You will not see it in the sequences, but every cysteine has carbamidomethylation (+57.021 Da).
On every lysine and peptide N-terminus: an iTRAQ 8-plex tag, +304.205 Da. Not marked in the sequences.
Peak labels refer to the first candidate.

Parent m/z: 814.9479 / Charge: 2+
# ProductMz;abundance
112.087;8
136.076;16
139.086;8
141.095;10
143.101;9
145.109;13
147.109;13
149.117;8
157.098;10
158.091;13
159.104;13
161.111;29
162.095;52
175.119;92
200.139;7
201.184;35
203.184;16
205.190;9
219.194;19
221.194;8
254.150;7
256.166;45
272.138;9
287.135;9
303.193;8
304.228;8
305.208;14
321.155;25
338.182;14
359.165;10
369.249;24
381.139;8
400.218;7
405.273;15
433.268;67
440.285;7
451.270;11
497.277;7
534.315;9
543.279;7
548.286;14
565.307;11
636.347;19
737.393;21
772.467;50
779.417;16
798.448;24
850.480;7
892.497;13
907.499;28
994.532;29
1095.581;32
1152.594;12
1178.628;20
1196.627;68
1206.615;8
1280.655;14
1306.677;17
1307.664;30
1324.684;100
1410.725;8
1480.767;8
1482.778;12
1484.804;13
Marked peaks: y1 (175.119) | y2 (338.182) | y3 (451.270) | y4 (565.307) | y5 (636.347) | y6 (737.393) | y7 (850.480) | y8 (907.499) | y9 (994.532) | y10 (1095.581) | y10++ (548.286) | y11 (1196.627) | b1 (433.268) | b2 (534.315) | b5 (779.417) | b6 (892.497) | b9 (1178.628) | y1-NH3 (158.091) | y2-NH3 (321.155) | a1 (405.273) | internal TAN (287.135) | internal LTAN (400.218) | immonium R-NH3 (112.087) | immonium Y (136.076)
Proposed sequence: QTTSGLTANIYR
Estimated probability: 99%
Alternatives: none in contention
PTMs: only the fixed ones
Formula: C63[13C]7H117N20[15N]O23
Calculated mass: 1627.8836 Da
Intensity explained: 44%
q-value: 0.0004
From protein: ENTH domain-containing protein (PTTT1_LOCUS24079, A0A8J9S9L4)
Position in protein: 236-247
Taxon: Phaeodactylum tricornutum
Neutral mass: 1627.881 Da
Order not shown by the fragments: none

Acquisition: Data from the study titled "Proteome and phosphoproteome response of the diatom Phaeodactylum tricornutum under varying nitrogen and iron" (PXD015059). Material from Phaeodactylum tricornutum was analysed. Conditions of this sample: material: cells. Digestion: trypsin. The spectra were recorded on LTQ Orbitrap Velos.